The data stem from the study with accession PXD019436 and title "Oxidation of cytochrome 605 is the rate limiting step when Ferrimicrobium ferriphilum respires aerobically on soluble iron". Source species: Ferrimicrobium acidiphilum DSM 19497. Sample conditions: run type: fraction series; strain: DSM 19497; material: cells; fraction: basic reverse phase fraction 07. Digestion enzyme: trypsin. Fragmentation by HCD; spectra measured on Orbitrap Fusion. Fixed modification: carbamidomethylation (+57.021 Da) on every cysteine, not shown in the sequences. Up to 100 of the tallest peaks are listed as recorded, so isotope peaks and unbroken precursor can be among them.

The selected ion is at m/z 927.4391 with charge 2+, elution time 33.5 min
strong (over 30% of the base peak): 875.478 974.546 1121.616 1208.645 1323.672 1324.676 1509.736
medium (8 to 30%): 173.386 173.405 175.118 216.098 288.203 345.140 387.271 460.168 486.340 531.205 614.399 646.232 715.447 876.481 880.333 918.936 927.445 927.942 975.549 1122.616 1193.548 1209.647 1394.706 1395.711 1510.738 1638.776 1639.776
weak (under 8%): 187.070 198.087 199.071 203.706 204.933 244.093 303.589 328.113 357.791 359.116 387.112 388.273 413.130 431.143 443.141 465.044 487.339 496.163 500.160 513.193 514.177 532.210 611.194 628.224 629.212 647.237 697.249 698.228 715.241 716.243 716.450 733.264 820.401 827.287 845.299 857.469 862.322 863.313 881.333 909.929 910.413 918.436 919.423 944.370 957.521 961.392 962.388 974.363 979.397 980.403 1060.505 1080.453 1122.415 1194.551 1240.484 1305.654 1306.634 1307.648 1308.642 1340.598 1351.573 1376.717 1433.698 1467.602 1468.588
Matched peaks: 175.118 (y1), 187.070 (int(DA)), 198.087 (b2-H2O), 199.071 (b2-NH3), 216.098 (b2), 244.093 (int(NE)), 288.203 (y2), 328.113 (b3-NH3), 345.140 (b3), 387.271 (y3), 388.273 (y3 13C), 431.143 (int(EDAD)), 443.141 (b4-NH3), 460.168 (b4), 486.340 (y4), 487.339 (y4 13C), 513.193 (b5-H2O), 514.177 (b5-NH3), 531.205 (b5), 532.210 (b5 13C), 614.399 (y5), 628.224 (b6-H2O), 646.232 (b6), 647.237 (b6 13C), 715.447 (y6), 716.243 (b7-NH3), 716.450 (y6 13C), 733.264 (b7), 857.469 (y7-H2O), 862.322 (b8-H2O), 863.313 (b8-NH3), 875.478 (y7), 876.481 (y7 13C), 880.333 (b8), 881.333 (b8 13C), 918.436 (precursor-H2O^2), 918.936 (precursor-H2O^2 13C), 957.521 (y8-NH3), 961.392 (b9-H2O), 962.388 (b9-H2O 13C), 974.546 (y8), 975.549 (y8 13C), 979.397 (b9), 980.403 (b9 13C), 1121.616 (y9), 1122.616 (y9 13C), 1208.645 (y10), 1209.647 (y10 13C), 1240.484 (b11), 1305.654 (y11-H2O), 1323.672 (y11), 1324.676 (y11 13C), 1394.706 (y12), 1395.711 (y12 13C), 1467.602 (b13), 1509.736 (y13), 1510.738 (y13 13C), 1638.776 (y14), 1639.776 (y14 13C)
Peptide candidates:
1. TNEDADSFVCTQVVLR (high)
PTMs: only the fixed ones
Mass error: +0.6 ppm
Explained intensity: 85%
Cleavages seen: 14 of 15
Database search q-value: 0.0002
Protein: Probable cytosol aminopeptidase (pepA, A0A0D8FY16)
Taxon: Ferrimicrobium acidiphilum
Neutral mass: 1852.864 Da